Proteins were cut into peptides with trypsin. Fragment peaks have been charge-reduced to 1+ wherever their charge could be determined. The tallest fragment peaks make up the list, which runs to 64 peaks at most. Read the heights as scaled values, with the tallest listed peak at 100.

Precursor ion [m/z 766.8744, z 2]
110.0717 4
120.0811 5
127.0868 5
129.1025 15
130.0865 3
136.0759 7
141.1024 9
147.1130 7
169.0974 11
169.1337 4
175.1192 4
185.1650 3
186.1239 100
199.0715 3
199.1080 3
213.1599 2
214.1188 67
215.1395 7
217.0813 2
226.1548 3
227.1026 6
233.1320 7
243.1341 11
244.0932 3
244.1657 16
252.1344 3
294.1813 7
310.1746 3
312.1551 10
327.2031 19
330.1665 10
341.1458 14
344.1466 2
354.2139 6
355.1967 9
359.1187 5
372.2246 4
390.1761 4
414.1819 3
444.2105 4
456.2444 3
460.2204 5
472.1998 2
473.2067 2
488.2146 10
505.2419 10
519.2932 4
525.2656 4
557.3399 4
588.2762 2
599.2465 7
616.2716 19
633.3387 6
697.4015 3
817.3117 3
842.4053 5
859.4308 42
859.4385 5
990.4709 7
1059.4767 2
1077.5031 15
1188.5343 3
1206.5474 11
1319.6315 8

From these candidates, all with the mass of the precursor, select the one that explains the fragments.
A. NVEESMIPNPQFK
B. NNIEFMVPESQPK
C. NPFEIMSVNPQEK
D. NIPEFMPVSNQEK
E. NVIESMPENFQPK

E, sequence NVIESMPENFQPK. Matching the b and y ions to the spectrum gives 7 for A, 3 for B, 2 for C, 1 for D and 13 for E.

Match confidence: 0.99
Labelled peaks:
120.0811: imm F
129.1025: y1-H2O
130.0865: y1-NH3
147.1130: y1
185.1650: internal-VI-CO
186.1239: a2
199.0715: internal-ES-H2O
199.1080: internal-PE-CO
213.1599: internal-VI
214.1188: b2
215.1395: internal-IE-CO
217.0813: internal-ES
226.1548: y2-H2O
227.1026: internal-PE
243.1341: internal-IE
244.0932: internal-EN
244.1657: y2
310.1746: b3-NH3
312.1551: internal-IES-H2O
327.2031: b3
330.1665: internal-IES
341.1458: internal-PEN
354.2139: y3-H2O
355.1967: y3-NH3
372.2246: y3
390.1761: internal-NFQ
456.2444: b4
488.2146: internal-PENF
519.2932: y4
525.2656: b5-H2O
616.2716: internal-PENFQ
633.3387: y5
842.4053: y7-NH3
859.4308: y7
990.4709: y8
1077.5031: y9
1188.5343: y10-H2O
1206.5474: y10
1319.6315: y11